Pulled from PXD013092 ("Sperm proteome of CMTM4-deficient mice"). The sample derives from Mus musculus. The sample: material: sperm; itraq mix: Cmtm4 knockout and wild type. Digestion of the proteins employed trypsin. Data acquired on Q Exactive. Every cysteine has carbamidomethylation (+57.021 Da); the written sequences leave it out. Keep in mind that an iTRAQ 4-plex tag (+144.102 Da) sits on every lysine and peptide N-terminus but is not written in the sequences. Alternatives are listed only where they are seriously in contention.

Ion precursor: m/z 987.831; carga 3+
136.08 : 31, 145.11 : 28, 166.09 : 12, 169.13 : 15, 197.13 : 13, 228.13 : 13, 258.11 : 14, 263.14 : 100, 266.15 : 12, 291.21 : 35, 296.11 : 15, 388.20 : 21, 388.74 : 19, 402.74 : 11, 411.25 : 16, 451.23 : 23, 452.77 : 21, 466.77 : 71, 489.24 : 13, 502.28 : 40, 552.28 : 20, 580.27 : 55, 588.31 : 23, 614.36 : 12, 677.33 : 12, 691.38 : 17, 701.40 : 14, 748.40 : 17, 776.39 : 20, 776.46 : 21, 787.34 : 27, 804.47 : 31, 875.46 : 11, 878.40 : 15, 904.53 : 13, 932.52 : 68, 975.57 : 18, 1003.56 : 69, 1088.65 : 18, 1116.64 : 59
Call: KGCGLQALPPAGQEPVVQECYQPF [90%]
Modified residues: only the fixed ones | Order not shown by the fragments: K1-G4, P9-Q22
Explained peaks: 166.09 y1 | 263.14 y2 | 691.38 b4 | 804.47 b5 | 402.74 b5++ | 932.52 b6 | 466.77 b6++ | 1003.56 b7 | 502.28 b7++ | 1116.64 b8 | 904.53 a6 | 975.57 a7 | 1088.65 a8 | 169.13 int(PV-CO) | 197.13 int(PV) | 228.13 int(VQ) | 258.11 int(QE) | 266.15 int(PPA) | 451.23 int(PPAGQ) | 580.27 int(PPAGQE) | 136.08 Imm-Y | 145.11 cleaved tag